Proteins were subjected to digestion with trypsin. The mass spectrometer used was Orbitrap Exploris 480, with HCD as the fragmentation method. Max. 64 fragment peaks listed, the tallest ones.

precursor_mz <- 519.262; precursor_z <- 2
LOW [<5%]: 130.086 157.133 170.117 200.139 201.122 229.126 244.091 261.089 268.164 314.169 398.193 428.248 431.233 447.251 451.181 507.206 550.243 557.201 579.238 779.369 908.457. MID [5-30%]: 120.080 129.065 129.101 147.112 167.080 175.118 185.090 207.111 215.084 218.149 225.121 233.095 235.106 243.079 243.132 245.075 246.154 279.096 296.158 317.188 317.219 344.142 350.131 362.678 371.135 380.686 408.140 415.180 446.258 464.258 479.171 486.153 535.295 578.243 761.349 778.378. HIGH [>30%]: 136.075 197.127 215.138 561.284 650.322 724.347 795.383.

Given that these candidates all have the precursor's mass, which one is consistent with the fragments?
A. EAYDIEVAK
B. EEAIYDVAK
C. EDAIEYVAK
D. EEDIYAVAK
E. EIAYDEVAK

E

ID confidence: 99%
Peak labels: 215.138 is a2, 795.383 is y7, 561.284 is y5, 136.075 is imm Y, 724.347 is y6, 218.149 is y2, 207.111 is internal-AY-CO, 446.258 is y4, 243.132 is b2, 479.171 is internal-AYDE, 147.112 is y1, 225.121 is b2-H2O, 129.101 is y1-H2O, 245.075 is internal-DE, 344.142 is internal-DEV, 350.131 is internal-AYD, 317.219 is y3, 408.140 is internal-YDE, 362.678 is y6++, 235.106 is internal-AY, 296.158 is b3-H2O, 415.180 is internal-DEVA, 279.096 is internal-YD, 130.086 is y1-NH3, 428.248 is y4-H2O, 200.139 is y2-H2O, 507.206 is internal-YDEV, 201.122 is y2-NH3, 398.193 is y7++, 908.457 is y8, 314.169 is b3